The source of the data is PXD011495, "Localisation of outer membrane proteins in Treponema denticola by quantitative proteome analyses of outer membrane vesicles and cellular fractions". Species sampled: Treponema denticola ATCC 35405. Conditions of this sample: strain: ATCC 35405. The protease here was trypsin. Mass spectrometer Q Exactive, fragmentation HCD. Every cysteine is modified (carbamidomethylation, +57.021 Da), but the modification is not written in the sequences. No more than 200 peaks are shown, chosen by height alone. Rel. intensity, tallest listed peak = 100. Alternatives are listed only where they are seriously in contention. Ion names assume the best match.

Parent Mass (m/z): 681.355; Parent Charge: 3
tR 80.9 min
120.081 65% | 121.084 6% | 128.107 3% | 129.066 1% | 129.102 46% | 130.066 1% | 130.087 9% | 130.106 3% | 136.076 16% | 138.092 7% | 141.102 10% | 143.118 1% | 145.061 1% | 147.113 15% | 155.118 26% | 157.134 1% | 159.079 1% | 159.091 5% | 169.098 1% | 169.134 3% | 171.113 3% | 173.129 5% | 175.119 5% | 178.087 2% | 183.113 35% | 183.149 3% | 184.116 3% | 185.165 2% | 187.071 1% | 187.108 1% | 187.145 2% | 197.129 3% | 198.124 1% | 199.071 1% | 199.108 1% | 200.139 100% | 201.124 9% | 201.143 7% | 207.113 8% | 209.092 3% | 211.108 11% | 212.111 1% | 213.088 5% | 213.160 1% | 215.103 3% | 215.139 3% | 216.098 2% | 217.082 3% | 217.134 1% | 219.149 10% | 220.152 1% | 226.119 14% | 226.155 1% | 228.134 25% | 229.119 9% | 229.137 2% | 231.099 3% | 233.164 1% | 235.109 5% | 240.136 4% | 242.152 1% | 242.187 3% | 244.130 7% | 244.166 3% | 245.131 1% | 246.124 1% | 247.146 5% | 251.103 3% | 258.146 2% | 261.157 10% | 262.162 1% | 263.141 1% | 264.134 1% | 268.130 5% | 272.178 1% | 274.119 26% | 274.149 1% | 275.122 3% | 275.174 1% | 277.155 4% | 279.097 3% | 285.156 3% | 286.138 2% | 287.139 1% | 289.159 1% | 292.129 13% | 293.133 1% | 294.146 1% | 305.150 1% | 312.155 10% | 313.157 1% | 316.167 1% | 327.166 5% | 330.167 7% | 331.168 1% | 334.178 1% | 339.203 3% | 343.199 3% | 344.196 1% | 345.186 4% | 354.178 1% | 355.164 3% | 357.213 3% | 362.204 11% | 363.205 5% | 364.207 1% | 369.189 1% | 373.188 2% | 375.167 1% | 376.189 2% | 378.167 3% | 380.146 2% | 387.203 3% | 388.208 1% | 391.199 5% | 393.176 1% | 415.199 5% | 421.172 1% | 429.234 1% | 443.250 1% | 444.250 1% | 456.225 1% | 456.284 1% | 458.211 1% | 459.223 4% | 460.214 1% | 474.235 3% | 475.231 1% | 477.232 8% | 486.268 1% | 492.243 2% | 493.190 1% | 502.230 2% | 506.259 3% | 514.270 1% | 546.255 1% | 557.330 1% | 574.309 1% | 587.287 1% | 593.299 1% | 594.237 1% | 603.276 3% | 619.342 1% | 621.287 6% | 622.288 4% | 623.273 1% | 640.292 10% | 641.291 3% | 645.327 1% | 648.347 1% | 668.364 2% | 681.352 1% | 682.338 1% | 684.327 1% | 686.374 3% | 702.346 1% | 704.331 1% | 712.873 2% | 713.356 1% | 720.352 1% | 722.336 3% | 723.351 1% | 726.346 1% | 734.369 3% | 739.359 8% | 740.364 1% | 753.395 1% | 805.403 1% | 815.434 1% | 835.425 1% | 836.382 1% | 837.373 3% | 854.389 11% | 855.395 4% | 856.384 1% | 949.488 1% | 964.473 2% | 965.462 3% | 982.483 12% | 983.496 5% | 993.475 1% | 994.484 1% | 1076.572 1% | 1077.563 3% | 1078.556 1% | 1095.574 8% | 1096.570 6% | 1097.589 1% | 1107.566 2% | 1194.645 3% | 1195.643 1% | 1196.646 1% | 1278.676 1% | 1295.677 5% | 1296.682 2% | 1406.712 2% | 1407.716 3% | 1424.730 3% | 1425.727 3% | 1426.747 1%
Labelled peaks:
200.139,a2
120.081,imm(F)
129.102,y1-H2O
183.113,int TV-H2O
274.119,int GSF-H2O
228.134,b2
136.076,imm(Y)
147.113,y1
292.129,int GSF
982.483,y8
362.204,y3
854.389,y7
211.108,b2-NH3
219.149,int FV-CO
312.155,int VET-H2O
261.157,y2
640.292,y5
130.087,y1-NH3
229.119,int VE
201.124,int TV
1095.574,y9
477.232,y4
207.113,int SF-CO
739.359,y6
201.143,a2 M+1
330.167,int VET
244.130,y2-NH3
1096.570,y9 M+1
121.084,imm(F) M+1
247.146,int FV
1295.677,y11
268.130,b3-NH3
363.205,y3 M+1
173.129,int TV-CO
391.199,int GSFV
213.088,int ET-H2O
235.109,int SF
459.223,y4-H2O
855.395,y7 M+1
240.136,int LGS-H2O
1424.730,y12
1407.716,y12-NH3
1194.645,y10
242.187,int IK
378.167,int DVY
285.156,b3
184.116,int TV-H2O M+1
215.103,int DV
965.462,y8-NH3
275.122,int GSF-H2O M+1
217.082,int DT
1425.727,y12 M+1
343.199,int KDV
171.113,int LG
837.373,y7-NH3
722.336,y6-NH3
251.103,int YD-CO
231.099,int ET
357.213,int IKD
279.097,int YD
506.259,int KDVY
130.106,y1-H2O M+1
1077.563,y9-H2O
641.291,y5 M+1
355.164,b4-NH3
229.137,b2 M+1
376.189,int FVE
216.098,int TN
1296.682,y11 M+1
502.230,b5-NH3
258.146,int LGS
185.165,int VI-CO
380.146,int YDT
1406.712,y12-H2O
712.873,y12²⁺
964.473,y8-H2O
681.352,precursor³⁺
740.364,y6 M+1
245.131,y2-NH3 M+1
1195.643,y10 M+1
213.160,int VI
836.382,y7-H2O
187.108,int DV-CO
354.178,b4-H2O
293.133,int GSF M+1
143.118,int LG-CO
623.273,y5-NH3
443.250,int ETVI
493.190,int DVYD
456.284,int VIKD
334.178,int SFV
331.168,int VET M+1
753.395,y13-H2O²⁺
199.071,int DT-H2O
313.157,int VET-H2O M+1
145.061,int GS
1278.676,y11-NH3
220.152,int FV-CO M+1
429.234,int VETV
212.111,b2-NH3 M+1
316.167,int SFV-H2O
648.347,y11²⁺
344.196,y3-H2O
364.207,y3 M+2
262.162,y2 M+1
1196.646,y10 M+2
263.141,int VY
Interpretation: NLGSFVETVIKDVYDTNK (0.99)
PTMs: none
Calculated mass: 2041.0368 Da
Matched intensity: 76%
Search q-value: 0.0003
From protein: Methyl-accepting chemotaxis protein (TDE_0640, Q73Q04)
Residues: 68-85